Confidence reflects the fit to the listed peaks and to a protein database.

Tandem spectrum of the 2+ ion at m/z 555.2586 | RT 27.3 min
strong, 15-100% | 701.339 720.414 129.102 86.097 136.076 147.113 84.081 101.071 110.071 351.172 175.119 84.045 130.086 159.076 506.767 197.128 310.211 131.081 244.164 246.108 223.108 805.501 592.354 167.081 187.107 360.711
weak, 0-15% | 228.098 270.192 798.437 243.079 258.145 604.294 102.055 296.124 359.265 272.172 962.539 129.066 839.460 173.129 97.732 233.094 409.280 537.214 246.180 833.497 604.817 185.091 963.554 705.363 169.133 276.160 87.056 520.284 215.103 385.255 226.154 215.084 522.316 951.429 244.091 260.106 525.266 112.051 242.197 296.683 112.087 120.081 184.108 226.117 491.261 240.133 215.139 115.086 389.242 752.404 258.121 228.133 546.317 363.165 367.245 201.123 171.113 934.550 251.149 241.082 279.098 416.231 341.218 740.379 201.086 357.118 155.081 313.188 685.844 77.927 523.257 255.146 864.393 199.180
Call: SASYPC[+57.0215]ATPR [near certain]
Chemical formula: C46H72N14O16S | Monoisotopic mass: 1108.4971 Da | Precursor mass error: +5.0 ppm | Bonds covered: 5 of 9 | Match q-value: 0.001 | Source protein: Autophagy-related protein 9A (Atg9a, Q68FE2) | Species: Mus musculus | Measured neutral mass: 1108.503 Da
Fragment assignments:
y6: 701.34
imm Y: 136.08
y6 2+: 351.17
y1: 175.12
b2: 159.08
a2: 131.08
b3: 246.11
b3-H2O: 228.10
y2: 272.17
y8: 951.43
imm R-NH3: 112.09
y2-NH3: 255.15

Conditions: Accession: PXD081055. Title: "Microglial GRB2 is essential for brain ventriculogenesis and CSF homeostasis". Sample species: Mus musculus. Experimental condition: material: whole brain; genotype: microglia-specific Grb2 knockout (Cx3cr1-Cre Grb2 fl/fl); health: hydrocephalus. Proteins were proteolysed with trypsin. Instrument: Q Exactive Plus, HCD.